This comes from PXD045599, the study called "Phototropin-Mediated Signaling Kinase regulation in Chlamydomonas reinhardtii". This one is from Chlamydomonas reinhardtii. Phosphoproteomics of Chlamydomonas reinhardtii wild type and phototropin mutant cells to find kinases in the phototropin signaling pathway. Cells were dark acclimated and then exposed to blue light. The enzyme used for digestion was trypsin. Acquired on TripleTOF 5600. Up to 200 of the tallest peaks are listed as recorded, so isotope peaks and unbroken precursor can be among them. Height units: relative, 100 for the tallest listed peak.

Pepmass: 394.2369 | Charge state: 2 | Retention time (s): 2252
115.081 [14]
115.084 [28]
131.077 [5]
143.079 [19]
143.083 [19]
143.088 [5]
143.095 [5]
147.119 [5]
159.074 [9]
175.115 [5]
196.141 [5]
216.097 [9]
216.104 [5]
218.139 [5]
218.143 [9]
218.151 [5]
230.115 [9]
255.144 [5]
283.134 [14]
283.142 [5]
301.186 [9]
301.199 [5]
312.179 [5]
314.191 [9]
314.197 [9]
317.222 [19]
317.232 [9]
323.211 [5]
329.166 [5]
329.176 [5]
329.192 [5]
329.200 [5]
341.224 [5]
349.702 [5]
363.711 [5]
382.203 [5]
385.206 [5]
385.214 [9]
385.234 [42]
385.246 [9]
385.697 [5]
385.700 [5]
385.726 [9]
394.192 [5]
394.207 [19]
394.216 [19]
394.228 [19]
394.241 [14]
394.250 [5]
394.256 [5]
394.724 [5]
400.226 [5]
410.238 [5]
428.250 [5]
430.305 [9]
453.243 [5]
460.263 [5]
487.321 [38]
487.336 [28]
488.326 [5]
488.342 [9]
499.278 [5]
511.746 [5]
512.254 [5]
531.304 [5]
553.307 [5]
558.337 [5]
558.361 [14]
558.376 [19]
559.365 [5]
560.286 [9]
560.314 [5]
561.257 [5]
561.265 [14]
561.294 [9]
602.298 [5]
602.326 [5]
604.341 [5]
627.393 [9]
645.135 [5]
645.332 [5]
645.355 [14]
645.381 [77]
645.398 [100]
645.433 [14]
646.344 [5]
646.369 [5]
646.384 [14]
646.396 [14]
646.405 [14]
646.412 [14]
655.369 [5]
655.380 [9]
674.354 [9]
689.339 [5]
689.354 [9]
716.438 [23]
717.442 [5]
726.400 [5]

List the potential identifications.
AASAGLVAK (confidence 99%)

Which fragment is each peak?
* 115.084 = a2
* 143.083 = b2
* 216.097 = SAG internal
* 218.151 = y2
* 230.115 = b3
* 283.142 = b4-H2O
* 314.197 = y7-H2O(2+)
* 317.222 = y3
* 385.234 = precursor-H2O(2+)
* 385.726 = precursor-NH3(2+)
* 394.241 = precursor(2+)
* 430.305 = y4
* 453.243 = b6-H2O
* 487.321 = y5
* 488.326 = y5 M+1
* 558.361 = y6
* 559.365 = y6 M+1
* 627.393 = y7-H2O
* 645.398 = y7
* 716.438 = y8
* 717.442 = y8 M+1